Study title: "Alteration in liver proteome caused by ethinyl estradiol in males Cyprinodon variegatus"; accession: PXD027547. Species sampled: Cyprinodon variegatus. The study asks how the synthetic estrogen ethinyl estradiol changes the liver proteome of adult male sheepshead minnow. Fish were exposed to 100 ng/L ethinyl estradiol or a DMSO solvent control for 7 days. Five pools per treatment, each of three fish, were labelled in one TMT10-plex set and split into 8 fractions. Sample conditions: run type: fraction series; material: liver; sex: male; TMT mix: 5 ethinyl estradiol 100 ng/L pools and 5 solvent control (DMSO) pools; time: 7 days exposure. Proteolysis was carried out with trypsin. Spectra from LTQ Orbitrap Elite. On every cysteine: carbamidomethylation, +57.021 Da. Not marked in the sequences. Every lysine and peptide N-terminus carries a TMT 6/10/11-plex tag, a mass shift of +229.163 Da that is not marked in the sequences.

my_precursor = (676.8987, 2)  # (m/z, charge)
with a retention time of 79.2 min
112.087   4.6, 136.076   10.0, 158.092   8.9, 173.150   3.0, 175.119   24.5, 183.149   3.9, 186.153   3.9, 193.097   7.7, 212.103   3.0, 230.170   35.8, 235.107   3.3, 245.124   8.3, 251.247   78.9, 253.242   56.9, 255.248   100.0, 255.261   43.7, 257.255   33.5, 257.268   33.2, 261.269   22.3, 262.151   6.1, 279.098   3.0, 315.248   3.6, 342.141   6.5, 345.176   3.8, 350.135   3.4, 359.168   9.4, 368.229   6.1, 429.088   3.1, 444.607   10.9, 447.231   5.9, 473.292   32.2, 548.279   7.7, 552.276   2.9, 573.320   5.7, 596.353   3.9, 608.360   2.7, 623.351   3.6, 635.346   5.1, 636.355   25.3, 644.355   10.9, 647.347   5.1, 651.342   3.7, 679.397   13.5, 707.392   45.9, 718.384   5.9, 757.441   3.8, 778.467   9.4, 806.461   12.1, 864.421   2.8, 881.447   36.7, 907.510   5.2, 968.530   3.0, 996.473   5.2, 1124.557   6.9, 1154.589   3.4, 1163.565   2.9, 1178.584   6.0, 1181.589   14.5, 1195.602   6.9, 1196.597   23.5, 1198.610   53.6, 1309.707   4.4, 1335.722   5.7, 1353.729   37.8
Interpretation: SQQALPNPIR 0.90
Modified residues: only the fixed ones; Formula: C56[13C]4H102N17[15N]O17; Calculated monoisotopic mass: 1351.7775 Da; Backbone bonds with an ion: 5 of 9; Taxon: Cyprinodon variegatus; Observed mass: 1351.783 Da; Order not shown by the fragments: S1-Q3, P6-N7, P8-I9
Peak annotations: 112.087: Imm-R-NH3, 158.092: y1-NH3, 175.119: y1, 230.170: cleaved tag, 368.229: y3-NH3, 573.320: b3, 596.353: y5, 644.355: b4, 757.441: b5, 968.530: b7